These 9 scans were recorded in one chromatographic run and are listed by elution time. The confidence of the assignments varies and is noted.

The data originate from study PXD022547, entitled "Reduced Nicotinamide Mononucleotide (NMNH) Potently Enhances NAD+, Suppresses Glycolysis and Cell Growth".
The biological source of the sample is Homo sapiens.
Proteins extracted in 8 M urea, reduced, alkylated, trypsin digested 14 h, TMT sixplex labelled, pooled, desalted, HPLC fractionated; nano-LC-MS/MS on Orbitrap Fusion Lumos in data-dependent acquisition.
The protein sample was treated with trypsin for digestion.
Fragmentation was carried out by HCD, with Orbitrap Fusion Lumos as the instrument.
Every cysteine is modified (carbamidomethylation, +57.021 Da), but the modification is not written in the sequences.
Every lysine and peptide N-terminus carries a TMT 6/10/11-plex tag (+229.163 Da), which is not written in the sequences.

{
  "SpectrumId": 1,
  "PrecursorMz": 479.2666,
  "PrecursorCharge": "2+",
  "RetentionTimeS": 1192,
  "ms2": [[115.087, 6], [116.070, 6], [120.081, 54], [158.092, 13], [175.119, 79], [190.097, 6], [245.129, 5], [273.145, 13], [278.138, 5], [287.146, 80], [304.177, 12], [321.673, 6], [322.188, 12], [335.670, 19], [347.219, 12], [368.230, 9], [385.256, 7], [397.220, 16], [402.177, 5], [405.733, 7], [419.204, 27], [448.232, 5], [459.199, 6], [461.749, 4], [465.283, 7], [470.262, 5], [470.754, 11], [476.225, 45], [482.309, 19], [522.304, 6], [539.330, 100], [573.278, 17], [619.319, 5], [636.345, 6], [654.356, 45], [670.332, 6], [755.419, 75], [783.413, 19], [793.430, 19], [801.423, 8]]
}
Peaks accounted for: no ion series assigned
ID: unassigned

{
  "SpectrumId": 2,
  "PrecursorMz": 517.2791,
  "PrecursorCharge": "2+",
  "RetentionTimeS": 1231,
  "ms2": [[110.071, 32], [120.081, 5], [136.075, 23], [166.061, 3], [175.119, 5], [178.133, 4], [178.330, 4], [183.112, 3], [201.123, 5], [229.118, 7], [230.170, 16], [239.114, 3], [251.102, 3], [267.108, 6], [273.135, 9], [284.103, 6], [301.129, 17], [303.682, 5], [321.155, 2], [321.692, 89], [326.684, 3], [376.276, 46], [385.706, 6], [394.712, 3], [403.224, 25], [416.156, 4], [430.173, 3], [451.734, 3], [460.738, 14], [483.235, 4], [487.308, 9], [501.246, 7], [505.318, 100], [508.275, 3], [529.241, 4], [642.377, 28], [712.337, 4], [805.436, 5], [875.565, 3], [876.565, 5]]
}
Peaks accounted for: no ion series assigned
ID: none found

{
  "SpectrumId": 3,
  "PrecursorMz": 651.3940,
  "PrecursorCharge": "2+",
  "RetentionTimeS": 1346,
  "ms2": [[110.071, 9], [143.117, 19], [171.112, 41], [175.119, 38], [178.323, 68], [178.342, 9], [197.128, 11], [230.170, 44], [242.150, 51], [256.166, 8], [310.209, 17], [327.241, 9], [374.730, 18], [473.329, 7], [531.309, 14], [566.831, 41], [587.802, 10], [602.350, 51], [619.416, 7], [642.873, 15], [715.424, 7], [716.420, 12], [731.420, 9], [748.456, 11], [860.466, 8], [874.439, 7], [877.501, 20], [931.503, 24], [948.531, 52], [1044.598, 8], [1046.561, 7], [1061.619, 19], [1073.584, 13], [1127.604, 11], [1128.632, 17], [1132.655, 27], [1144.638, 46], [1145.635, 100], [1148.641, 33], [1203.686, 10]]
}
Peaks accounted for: no ion series assigned
ID: no peptide assigned

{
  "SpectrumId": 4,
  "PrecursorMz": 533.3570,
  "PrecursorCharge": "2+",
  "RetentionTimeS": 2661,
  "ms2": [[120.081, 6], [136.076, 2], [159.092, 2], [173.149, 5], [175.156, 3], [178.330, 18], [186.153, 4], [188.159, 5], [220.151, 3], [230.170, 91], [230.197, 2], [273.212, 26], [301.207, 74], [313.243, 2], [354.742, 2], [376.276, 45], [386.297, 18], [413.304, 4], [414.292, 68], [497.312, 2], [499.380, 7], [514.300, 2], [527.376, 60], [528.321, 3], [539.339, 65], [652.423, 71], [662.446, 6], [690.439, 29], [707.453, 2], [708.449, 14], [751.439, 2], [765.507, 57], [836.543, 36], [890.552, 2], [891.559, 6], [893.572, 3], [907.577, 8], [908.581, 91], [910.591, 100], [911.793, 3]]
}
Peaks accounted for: no ion series assigned
ID: unknown

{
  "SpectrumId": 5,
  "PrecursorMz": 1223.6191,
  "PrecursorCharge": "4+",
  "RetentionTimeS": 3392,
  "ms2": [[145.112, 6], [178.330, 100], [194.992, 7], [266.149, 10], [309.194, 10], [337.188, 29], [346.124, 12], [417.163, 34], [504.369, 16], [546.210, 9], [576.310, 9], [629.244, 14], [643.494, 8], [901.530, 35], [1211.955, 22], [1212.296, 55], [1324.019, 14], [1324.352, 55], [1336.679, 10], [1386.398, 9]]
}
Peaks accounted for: no ion series assigned
ID: no peptide assigned

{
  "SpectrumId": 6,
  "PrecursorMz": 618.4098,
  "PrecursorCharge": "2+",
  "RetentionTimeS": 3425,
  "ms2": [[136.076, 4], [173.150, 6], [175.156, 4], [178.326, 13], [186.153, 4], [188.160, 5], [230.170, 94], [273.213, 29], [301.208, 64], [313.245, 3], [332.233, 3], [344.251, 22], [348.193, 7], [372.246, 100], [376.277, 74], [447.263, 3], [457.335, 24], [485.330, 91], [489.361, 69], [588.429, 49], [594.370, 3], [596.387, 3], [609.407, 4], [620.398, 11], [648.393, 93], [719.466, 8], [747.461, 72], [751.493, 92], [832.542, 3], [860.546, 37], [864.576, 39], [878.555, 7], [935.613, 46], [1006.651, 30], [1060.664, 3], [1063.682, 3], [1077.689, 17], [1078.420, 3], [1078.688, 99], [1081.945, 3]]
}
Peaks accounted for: no ion series assigned
ID: not identified

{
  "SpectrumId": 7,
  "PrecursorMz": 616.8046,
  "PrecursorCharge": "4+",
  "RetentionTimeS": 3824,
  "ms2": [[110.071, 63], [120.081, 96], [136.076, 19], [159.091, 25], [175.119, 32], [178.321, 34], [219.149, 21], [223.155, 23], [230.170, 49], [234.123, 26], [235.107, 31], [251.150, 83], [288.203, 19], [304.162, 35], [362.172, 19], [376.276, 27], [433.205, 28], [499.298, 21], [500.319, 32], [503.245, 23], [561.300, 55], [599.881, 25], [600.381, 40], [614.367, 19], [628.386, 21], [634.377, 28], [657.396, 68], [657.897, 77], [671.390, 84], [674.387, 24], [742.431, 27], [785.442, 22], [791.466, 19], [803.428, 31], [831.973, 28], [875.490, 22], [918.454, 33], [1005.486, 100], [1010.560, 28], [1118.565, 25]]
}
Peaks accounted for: no ion series assigned
ID: not identified

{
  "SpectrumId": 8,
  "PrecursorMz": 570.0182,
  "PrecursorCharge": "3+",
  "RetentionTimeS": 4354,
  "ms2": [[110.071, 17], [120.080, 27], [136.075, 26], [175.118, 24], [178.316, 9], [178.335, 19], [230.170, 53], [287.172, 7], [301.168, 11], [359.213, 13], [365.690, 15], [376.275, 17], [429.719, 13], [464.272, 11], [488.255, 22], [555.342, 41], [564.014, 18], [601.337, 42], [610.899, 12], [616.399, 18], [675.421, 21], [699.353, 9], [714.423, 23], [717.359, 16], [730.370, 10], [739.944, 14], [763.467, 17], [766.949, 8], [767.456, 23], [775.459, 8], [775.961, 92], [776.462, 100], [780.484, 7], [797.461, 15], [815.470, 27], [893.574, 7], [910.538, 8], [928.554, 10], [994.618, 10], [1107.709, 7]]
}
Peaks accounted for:
| m/z | ion |
|---|---|
| 175.118 | y1 |
| 230.170 | whole tag |
| 359.213 | b1 |
| 488.255 | b2 |
| 564.014 | parent-18^3 |
| 601.337 | b3 |
| 610.899 | y6^2 |
| 675.421 | y7^2 |
| 1107.709 | y5 |
ID: EELKSMKR
Match confidence: 0.65

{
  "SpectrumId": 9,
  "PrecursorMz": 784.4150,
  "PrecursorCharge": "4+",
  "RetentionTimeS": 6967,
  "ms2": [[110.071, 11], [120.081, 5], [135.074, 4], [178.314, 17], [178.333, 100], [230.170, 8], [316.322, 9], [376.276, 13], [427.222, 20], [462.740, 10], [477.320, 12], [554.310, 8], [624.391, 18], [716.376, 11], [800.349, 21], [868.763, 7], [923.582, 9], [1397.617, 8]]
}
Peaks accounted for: no ion series assigned
ID: none found